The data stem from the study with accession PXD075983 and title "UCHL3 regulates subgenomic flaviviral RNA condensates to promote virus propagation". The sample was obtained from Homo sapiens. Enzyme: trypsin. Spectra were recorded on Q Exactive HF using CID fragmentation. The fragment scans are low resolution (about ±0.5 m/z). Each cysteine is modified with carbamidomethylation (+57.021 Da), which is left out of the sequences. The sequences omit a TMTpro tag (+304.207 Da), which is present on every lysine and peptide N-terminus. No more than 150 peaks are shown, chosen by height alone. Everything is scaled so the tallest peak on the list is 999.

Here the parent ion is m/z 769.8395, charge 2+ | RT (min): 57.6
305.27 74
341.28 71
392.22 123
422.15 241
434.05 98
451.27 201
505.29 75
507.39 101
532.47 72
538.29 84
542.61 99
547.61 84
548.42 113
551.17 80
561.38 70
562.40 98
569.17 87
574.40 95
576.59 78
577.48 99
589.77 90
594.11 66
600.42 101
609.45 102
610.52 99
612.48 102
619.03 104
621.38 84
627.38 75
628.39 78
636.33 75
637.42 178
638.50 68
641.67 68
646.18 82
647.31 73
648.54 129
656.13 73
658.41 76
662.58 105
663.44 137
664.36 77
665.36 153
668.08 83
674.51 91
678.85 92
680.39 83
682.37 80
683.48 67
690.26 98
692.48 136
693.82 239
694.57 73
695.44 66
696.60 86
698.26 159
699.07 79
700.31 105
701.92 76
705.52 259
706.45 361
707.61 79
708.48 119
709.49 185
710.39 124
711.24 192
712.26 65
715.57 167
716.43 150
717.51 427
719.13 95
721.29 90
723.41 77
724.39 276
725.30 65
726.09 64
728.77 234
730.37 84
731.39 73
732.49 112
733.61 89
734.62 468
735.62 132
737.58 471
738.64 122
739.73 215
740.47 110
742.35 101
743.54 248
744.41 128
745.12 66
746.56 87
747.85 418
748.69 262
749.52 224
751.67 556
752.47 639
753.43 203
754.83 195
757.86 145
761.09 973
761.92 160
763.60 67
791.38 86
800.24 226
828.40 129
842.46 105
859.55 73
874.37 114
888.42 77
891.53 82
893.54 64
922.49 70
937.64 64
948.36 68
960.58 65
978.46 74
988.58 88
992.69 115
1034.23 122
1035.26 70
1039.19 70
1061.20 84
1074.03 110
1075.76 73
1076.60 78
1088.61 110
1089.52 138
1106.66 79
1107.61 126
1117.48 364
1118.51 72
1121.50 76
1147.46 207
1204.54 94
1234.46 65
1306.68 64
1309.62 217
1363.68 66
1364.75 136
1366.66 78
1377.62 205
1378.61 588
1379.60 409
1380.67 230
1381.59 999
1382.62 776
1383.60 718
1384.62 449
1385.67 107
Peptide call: SLCYCESCR (prob. 90%)
Molecular formula: C55[13C]7H100N16[15N]2O21S3
Calculated mass: 1537.6648 Da
Matched intensity: 15%
Cleavages seen: 8 of 8
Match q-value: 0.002
Protein: Neuralized-like protein 4 (NEURL4, Q96JN8)
Species: Homo sapiens
Neutral mass: 1537.664 Da
Order not shown by the fragments: none
Annotation: 392.22: b1, 422.15: y3, 505.29: b2, 551.17: y4, 574.40: y8^2, 637.42: a3, 665.36: b3, 711.24: y5, 712.26: y5 M+1, 761.09: precursor-18^2, 828.40: b4, 874.37: y6, 988.58: b5, 1034.23: y7, 1035.26: y7 M+1, 1117.48: b6, 1118.51: b6 M+1, 1147.46: y8, 1204.54: b7, 1364.75: b8